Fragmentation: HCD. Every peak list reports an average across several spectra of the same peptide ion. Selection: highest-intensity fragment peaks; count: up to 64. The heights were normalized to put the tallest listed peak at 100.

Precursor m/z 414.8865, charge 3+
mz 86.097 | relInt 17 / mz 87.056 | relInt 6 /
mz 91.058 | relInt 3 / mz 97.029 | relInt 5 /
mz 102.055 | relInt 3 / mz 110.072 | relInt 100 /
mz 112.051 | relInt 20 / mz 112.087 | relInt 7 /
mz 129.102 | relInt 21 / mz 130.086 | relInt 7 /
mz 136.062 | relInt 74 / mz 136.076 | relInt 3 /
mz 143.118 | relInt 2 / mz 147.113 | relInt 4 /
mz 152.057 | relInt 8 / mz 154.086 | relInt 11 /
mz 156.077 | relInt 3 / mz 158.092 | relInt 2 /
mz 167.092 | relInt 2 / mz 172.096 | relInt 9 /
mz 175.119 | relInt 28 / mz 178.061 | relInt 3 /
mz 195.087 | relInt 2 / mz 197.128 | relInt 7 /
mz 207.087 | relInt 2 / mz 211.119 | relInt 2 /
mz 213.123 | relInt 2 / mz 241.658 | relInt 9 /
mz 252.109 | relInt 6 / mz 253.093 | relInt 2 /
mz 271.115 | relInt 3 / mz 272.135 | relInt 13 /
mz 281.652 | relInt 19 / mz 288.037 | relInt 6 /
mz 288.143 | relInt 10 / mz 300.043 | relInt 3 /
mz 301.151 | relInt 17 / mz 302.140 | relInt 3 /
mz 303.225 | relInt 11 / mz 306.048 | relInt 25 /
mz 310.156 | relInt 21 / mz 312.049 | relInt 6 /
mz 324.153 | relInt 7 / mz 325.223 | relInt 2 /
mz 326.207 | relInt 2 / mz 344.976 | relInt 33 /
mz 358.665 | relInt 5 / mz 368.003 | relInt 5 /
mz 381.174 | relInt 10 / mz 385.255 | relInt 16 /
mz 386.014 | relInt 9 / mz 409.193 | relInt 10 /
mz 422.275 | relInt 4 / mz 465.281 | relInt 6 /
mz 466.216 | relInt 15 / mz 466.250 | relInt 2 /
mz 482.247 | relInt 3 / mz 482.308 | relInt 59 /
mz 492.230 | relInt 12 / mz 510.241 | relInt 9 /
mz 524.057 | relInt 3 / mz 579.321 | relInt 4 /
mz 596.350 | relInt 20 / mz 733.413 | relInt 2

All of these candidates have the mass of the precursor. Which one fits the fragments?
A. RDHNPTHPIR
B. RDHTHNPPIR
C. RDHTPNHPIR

B = RDHTHNPPIR. A count of matched b and y ions gives 4 for A, 11 for B and 6 for C.

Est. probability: 0.99
Annotated peaks: 86.097 imm L/I | 87.056 imm N | 110.072 imm H | 112.087 imm R-NH3 | 158.092 y1-NH3 | 175.119 y1 | 241.658 y4++ | 252.109 internal HN | 253.093 internal DH | 272.135 b2 | 324.153 b5++ | 381.174 b6++ | 385.255 y3 | 409.193 b3 | 465.281 y4-NH3 | 482.247 a4 | 482.308 y4 | 492.230 b4-H2O | 510.241 b4 | 579.321 y5-NH3 | 596.350 y5 | 733.413 y6